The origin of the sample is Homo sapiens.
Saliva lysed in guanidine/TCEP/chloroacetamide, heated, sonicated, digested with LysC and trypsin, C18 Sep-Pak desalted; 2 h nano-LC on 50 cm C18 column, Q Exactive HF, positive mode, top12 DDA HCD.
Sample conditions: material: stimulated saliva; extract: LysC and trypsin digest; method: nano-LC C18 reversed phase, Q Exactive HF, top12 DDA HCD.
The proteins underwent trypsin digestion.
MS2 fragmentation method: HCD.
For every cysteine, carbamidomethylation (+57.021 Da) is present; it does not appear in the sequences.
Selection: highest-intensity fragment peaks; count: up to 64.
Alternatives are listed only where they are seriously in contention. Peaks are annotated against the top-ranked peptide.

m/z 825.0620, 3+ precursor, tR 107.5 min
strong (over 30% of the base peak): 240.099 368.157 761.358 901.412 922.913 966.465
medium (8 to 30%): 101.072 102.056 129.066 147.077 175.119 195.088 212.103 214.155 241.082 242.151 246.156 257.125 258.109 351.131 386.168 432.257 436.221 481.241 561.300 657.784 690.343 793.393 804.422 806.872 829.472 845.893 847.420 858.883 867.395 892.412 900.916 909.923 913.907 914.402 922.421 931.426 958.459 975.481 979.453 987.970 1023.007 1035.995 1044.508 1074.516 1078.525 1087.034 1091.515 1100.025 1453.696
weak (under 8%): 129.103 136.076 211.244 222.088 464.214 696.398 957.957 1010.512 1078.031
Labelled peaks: 101.072: Q immonium, 102.056: a1, 129.103: y1-H2O, 214.155: int(QL-CO), 240.099: b2-H2O, 241.082: b2-NH3, 242.151: int(QL), 257.125: int(QQ), 258.109: b2, 368.157: b3-H2O, 386.168: b3, 432.257: y3, 481.241: b4-H2O, 561.300: y4, 690.343: y5, 858.883: y13-NH3++, 867.395: y13++, 922.421: y14-H2O++, 922.913: y14-NH3++, 931.426: y14++, 958.459: y7-NH3, 975.481: y7, 979.453: y15-NH3++, 987.970: y15++, 1035.995: y16-NH3++, 1044.508: y16++, 1100.025: y17-NH3++
Potential peptides: {"EQQLLQEEEEELQ[Deamidated]REEREK": "95%"}
PTMs: deamidation on Q13 | Intensity explained: 49% | Backbone bonds with an ion: 9 of 18 | Precursor neutral mass: 2472.164 Da